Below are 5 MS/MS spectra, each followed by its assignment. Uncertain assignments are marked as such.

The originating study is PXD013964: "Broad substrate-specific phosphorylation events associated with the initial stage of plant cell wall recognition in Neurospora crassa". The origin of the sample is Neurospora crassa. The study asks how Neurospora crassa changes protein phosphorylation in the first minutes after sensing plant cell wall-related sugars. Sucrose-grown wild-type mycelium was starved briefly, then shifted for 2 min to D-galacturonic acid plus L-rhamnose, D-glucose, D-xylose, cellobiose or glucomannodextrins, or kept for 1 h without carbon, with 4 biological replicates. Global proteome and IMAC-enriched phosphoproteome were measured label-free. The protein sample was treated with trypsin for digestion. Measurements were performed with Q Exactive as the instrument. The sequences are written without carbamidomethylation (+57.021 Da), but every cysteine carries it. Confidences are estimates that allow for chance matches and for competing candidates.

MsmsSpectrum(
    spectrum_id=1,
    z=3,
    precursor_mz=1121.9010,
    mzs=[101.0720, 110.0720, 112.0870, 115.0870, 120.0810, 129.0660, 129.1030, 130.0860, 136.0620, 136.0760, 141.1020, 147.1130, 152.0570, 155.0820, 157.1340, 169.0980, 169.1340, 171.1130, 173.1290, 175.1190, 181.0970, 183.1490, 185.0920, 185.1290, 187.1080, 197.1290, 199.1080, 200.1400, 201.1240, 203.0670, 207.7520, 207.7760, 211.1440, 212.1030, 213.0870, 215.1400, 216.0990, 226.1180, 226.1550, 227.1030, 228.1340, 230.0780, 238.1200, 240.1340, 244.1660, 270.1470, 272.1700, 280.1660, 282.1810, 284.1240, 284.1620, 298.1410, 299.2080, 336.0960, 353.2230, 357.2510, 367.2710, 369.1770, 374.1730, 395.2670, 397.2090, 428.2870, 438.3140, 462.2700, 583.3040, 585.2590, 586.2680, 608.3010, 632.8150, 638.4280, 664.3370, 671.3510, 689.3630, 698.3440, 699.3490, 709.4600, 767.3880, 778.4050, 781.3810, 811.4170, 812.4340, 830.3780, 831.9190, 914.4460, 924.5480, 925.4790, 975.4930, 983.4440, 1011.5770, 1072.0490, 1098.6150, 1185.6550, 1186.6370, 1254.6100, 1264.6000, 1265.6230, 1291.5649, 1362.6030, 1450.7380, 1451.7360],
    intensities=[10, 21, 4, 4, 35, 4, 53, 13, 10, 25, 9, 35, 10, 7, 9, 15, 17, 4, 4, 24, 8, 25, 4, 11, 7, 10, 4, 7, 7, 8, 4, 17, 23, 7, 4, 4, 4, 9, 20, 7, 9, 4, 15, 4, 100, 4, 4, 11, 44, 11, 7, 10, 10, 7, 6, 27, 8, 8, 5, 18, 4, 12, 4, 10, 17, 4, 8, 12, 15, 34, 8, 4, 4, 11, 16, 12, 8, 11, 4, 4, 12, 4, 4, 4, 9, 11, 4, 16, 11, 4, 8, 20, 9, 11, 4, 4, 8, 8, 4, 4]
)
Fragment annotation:
Q immonium: 101.0720
y1-H2O: 129.1030
y1-NH3: 130.0860
Y immonium: 136.0760
b3-H2O++: 141.1020
y1: 147.1130
b2: 200.1400
y2-H2O: 226.1550
y2: 244.1660
b3-NH3: 282.1810
b3: 299.2080
y3: 357.2510
int PIAL: 395.2670
y4: 428.2870
b4: 462.2700
b12-H3PO4++: 632.8150
y6: 638.4280
b6: 664.3370
b13-H3PO4++: 689.3630
y7: 709.4600
b15-H2O++: 830.3780
y9: 924.5480
b9-H3PO4: 983.4440
y10: 1011.5770
y11: 1098.6150
y12: 1185.6550
b11: 1291.5649
b12: 1362.6030
Candidate: KAVYSDSYS[Phospho]PIALDSVVSTLSSSSQAPLALPK isolated at M+2
ID confidence: 0.80
Other contenders: KAVYSDS[Phospho]YSPIALDSVVSTLSSSSQAPLALPK isolated at M+2, 0.15
The doubt is over which residue is modified.

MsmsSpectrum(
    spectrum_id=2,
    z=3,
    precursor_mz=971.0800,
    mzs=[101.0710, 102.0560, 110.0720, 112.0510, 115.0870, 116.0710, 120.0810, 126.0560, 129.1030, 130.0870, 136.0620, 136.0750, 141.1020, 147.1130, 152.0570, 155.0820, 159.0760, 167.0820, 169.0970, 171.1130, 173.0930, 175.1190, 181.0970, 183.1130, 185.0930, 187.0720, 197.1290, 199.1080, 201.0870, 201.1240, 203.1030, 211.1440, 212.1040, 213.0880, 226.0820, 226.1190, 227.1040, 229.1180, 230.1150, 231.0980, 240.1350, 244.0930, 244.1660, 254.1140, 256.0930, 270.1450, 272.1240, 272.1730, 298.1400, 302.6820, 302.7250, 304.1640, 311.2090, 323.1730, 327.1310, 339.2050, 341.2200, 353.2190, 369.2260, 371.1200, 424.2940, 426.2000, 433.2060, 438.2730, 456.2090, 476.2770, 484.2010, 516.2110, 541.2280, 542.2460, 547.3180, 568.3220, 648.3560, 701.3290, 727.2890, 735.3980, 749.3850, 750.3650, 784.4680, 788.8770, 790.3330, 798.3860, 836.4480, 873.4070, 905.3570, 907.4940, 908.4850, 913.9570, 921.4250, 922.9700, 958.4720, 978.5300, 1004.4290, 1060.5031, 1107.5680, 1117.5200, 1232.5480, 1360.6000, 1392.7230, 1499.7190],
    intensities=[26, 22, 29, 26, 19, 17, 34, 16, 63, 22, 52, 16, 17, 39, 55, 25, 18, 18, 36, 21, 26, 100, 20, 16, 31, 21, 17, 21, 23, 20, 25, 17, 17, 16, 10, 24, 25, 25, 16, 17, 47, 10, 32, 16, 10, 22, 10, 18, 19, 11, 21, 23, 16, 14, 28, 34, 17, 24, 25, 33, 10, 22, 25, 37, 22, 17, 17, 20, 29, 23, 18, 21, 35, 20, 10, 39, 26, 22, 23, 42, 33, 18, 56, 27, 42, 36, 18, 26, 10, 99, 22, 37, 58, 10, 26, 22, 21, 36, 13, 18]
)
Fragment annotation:
a1: 102.0560
a2: 173.0930
y1: 175.1190
b2: 201.0870
b3-H2O: 254.1140
b3: 272.1240
y4: 476.2770
y5: 547.3180
y6: 648.3560
y7: 735.3980
b8-H3PO4: 749.3850
y8: 836.4480
y9: 907.4940
y10: 978.5300
y11: 1107.5680
Candidate: EAAPT[Phospho]PVTSEDSET[Phospho]EVEAATSTASLTR isolated at M+1
ID confidence: 0.20
Other contenders: EAAPT[Phospho]PVTS[Phospho]EDSETEVEAATSTASLTR isolated at M+1, 0.20; EAAPT[Phospho]PVTSEDS[Phospho]ETEVEAATSTASLTR isolated at M+1, 0.15; EAAPTPVTSEDS[Phospho]ET[Phospho]EVEAATSTASLTR isolated at M+1, 0.10
The doubt is over which residue is modified.

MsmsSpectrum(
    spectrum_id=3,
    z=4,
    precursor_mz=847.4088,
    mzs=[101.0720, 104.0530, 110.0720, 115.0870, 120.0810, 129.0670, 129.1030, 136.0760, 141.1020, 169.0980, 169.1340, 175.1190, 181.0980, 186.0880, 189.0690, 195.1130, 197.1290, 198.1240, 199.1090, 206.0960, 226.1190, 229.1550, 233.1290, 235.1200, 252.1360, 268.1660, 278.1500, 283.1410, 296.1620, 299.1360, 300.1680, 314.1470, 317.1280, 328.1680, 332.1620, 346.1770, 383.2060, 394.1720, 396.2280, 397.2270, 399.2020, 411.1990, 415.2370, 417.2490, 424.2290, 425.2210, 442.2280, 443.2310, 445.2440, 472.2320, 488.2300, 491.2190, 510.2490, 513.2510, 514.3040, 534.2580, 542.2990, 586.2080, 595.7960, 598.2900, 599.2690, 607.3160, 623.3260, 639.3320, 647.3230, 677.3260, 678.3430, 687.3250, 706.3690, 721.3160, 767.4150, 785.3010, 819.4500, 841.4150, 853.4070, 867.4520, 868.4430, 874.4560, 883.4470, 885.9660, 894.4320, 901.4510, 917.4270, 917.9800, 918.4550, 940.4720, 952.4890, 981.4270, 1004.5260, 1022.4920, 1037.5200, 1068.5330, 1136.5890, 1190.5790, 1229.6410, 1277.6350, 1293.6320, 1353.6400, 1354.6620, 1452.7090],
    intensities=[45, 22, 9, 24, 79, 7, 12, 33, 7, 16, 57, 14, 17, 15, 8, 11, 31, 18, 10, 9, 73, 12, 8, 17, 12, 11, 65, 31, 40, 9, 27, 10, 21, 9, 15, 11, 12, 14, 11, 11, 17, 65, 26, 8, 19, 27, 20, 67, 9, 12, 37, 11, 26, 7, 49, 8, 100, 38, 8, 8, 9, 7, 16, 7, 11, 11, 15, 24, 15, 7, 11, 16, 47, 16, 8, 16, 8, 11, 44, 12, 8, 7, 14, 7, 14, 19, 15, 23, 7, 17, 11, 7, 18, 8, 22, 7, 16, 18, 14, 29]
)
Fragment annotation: none
Candidate: no peptide assigned

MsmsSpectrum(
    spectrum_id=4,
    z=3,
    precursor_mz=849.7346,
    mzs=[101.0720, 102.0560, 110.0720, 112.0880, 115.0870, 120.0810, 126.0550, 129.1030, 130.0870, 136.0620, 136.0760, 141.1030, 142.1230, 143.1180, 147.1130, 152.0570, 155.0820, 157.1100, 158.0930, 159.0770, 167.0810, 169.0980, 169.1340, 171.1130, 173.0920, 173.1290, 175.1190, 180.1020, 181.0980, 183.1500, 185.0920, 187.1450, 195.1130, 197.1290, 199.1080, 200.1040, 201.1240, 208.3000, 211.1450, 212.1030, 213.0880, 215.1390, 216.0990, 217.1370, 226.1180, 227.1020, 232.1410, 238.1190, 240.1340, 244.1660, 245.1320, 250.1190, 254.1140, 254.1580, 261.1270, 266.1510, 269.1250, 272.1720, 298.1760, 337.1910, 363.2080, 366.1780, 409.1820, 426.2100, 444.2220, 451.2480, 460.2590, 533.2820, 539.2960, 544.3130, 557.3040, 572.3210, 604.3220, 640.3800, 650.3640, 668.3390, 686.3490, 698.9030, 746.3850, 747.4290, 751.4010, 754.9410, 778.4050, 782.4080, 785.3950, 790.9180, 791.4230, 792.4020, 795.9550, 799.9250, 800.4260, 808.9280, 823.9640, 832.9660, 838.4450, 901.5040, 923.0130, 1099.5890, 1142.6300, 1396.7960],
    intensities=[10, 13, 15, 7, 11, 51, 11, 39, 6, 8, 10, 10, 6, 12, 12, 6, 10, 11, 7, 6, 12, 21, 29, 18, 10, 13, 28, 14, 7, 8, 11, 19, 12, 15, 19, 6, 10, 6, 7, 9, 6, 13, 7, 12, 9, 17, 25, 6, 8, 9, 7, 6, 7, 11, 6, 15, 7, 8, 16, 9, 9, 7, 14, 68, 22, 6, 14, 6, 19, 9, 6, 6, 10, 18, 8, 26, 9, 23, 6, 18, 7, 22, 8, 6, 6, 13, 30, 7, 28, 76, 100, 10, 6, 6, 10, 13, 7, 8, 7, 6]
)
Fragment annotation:
R-NH3 immonium: 112.0880
Y immonium: 136.0760
y1-H2O: 157.1100
y1-NH3: 158.0930
y1: 175.1190
a2: 187.1450
b2-H2O: 197.1290
b2: 215.1390
a3: 244.1660
y6: 640.3800
y14++: 754.9410
y16-H3PO4++: 832.9660
y15++: 838.4450
y11: 1142.6300
Candidate: LTGTS[Phospho]PM[Oxidation]SS[Phospho]PIRPGYGKPSPLAR isolated at M+1
ID confidence: 0.65
Other contenders: LTGT[Phospho]SPM[Oxidation]SS[Phospho]PIRPGYGKPSPLAR isolated at M+1, 0.10
The doubt is over which residue is modified.

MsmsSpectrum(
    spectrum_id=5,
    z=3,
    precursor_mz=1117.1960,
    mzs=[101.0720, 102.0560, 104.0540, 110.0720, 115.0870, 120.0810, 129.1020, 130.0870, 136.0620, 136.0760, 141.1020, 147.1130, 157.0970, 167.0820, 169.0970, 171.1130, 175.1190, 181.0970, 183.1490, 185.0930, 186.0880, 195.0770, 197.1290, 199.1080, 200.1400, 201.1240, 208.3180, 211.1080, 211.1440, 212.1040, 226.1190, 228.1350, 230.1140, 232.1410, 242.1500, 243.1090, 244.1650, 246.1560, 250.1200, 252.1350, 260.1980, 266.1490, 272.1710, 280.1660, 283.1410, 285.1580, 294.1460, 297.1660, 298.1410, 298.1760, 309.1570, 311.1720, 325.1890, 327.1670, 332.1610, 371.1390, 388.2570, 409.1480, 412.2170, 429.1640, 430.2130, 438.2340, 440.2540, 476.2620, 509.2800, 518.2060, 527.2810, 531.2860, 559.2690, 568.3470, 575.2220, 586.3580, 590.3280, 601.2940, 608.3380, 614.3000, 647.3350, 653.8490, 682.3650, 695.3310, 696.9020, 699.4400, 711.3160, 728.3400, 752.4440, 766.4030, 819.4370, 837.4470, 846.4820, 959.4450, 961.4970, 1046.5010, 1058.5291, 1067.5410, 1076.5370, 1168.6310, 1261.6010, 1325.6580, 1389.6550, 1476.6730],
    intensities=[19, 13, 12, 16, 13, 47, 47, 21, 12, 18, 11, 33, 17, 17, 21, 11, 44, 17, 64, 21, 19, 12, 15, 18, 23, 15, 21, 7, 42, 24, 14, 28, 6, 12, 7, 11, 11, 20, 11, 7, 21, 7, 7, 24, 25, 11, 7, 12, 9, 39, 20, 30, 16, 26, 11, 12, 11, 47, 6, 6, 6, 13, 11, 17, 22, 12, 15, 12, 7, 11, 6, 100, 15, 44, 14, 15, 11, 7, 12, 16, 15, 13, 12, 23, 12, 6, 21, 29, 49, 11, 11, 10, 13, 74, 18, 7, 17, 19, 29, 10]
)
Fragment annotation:
Q immonium: 101.0720
M immonium: 104.0540
y1-H2O: 129.1020
y1-NH3: 130.0870
y1: 147.1130
a2: 200.1400
b2-NH3: 211.1080
int GTA-H2O: 212.1040
b2: 228.1350
int GTA: 230.1140
y2: 260.1980
int PSL-H2O: 280.1660
int PSL: 298.1760
int PTQ-H2O: 309.1570
b3-H3PO4: 311.1720
int NPL: 325.1890
int PTQ: 327.1670
y3: 388.2570
b3: 409.1480
int NPLS: 412.2170
int PTDD: 429.1640
int LPTQ: 440.2540
int PSLGTA: 527.2810
y5-H2O: 568.3470
b5-H2O: 575.2220
y5: 586.3580
b6-H3PO4: 608.3380
int PIMSGQ: 614.3000
y12++: 695.3310
y6: 699.4400
b8-H3PO4: 766.4030
b9-H3PO4: 837.4470
y7: 846.4820
y8: 961.4970
y9-H2O: 1058.5291
y9: 1076.5370
y12-CH4SO: 1325.6580
y12: 1389.6550
y13: 1476.6730
Candidate: NIT[Phospho]PSLGTAPIMSGQNPLSPTDDDM[Oxidation]LPTQLK isolated at M+1
ID confidence: 0.90
Other contenders: NIT[Phospho]PSLGTAPIMSGQN[Deamidated]PLSPTDDDM[Oxidation]LPTQLK, 0.05
The 1 Da shift has two readings: isotope or deamidation.
Mods: phosphorylation on T3 and oxidation on M25 | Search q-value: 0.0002